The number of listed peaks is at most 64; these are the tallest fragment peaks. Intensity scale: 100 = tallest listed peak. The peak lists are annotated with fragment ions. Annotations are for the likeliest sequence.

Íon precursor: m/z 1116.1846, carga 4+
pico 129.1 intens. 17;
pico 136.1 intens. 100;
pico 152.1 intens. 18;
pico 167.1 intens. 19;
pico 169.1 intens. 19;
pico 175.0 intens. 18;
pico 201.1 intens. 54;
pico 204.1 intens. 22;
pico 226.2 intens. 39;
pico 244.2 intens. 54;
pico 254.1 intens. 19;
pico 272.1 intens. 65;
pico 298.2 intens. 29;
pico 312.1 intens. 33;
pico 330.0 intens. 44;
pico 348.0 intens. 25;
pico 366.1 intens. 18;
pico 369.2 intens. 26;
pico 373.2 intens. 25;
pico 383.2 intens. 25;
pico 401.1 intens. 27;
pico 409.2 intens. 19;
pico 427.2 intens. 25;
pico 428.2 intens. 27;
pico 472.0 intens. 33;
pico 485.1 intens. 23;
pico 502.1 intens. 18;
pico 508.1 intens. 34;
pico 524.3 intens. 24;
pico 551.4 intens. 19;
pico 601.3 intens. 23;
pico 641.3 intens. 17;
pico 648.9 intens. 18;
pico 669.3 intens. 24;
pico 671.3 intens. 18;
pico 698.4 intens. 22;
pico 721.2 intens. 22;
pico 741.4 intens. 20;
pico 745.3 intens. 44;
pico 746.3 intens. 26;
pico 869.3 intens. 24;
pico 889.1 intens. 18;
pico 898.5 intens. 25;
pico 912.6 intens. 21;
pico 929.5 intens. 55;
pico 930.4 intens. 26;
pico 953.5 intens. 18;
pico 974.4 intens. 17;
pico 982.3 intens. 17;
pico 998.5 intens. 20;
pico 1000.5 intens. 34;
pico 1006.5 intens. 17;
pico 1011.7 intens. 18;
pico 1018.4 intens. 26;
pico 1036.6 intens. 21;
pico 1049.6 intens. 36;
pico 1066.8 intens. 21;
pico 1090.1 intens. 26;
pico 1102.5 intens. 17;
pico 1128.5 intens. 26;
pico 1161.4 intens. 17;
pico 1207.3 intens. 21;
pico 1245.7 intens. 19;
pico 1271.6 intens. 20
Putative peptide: unidentified
Neutral mass: 4460.709 Da

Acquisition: The analysed material came from Mus musculus. Spectrometer: Orbitrap Fusion Lumos. Low-resolution MS/MS; allow 0.5 m/z on fragment masses.